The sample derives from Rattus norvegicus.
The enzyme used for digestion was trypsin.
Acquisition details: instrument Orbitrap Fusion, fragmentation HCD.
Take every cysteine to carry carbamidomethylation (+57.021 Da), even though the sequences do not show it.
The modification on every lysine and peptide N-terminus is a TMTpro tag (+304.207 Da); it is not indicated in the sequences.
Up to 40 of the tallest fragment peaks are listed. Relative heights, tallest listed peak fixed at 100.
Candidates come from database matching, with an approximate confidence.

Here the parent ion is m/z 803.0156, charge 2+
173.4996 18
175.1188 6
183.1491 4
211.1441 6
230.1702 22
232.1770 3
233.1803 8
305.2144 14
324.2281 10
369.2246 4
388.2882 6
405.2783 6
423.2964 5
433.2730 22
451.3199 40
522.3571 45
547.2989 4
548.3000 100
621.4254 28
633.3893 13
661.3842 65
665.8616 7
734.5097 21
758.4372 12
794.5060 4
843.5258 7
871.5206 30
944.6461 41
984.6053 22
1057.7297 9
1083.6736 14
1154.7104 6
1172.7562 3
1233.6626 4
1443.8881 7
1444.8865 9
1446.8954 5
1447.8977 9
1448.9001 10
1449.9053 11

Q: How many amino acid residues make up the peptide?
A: 9 residues.

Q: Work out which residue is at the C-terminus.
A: K (lysine).

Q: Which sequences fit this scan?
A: QDLPILVAK
Reliability: 99%
Also possible: none

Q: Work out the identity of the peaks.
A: LP-CO internal at 183.1491, LP internal at 211.1441, tag ion at 305.2144, LPI internal at 324.2281, a1 at 405.2783, PILV internal at 423.2964, b1 at 433.2730, y1 at 451.3199, y2 at 522.3571, b2 at 548.3000, y3 at 621.4254, a3 at 633.3893, b3 at 661.3842, y4 at 734.5097, b4 at 758.4372, p-NH3++ at 794.5060, a5 at 843.5258, b5 at 871.5206, y6 at 944.6461, b6 at 984.6053, y7 at 1057.7297, b7 at 1083.6736, b8 at 1154.7104, y8 at 1172.7562

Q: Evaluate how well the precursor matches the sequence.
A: Computed m/z 803.0152, giving +0.5 ppm error.

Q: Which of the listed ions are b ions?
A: b1, b2, b3, b4, b5, b6, b7 and b8.